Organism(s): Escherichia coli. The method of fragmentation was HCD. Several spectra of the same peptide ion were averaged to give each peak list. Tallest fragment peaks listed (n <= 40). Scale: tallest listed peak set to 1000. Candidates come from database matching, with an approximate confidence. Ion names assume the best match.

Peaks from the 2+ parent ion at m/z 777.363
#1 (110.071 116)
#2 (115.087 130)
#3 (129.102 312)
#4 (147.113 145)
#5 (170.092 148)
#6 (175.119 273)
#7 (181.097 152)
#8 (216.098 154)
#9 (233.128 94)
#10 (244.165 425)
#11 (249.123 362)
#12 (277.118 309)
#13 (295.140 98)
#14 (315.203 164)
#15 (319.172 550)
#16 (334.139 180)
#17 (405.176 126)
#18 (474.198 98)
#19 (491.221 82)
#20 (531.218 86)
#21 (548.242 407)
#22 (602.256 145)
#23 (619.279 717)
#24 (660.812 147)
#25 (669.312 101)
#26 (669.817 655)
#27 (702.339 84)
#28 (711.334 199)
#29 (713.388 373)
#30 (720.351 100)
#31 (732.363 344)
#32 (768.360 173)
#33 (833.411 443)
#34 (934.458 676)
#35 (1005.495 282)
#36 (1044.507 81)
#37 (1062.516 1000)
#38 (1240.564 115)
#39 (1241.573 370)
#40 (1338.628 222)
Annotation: y1 +R = 175.119; y3 +GS = 319.172; y5 +GD = 491.221; y6 +G = 548.242; y7 +A = 619.279; y8 +I = 732.363; y9 +T = 833.411; y10 +T = 934.458; y11 +A = 1005.495; y12 +G = 1062.516; y13 +Y(ox) = 1241.573; y14 +P = 1338.628; y14²⁺ = 669.817; b3 +GGT = 216.098; y12-H2O = 1044.507; y14-H2O²⁺ = 660.812; y15-H2O²⁺ = 711.334; b4-H2O = 295.140; b5-H2O = 474.198; b6-H2O = 531.218; b7-H2O = 602.256; prec-H2O²⁺ = 768.360; PY(ox)-CO internal = 249.123; PY(ox) internal = 277.118; PY(ox)G internal = 334.139; PY(ox)GA internal = 405.176
Peptide call: GGTPY(ox)GATTIAGGDGSR
Chance of being right: 99%
Elemental formula: C63H100N20O26 | Explained intensity: 77% | Cleavages seen: 12 of 16 | Species: Escherichia coli | Order taken from the database: G1-T3, G13-D14, G15-S16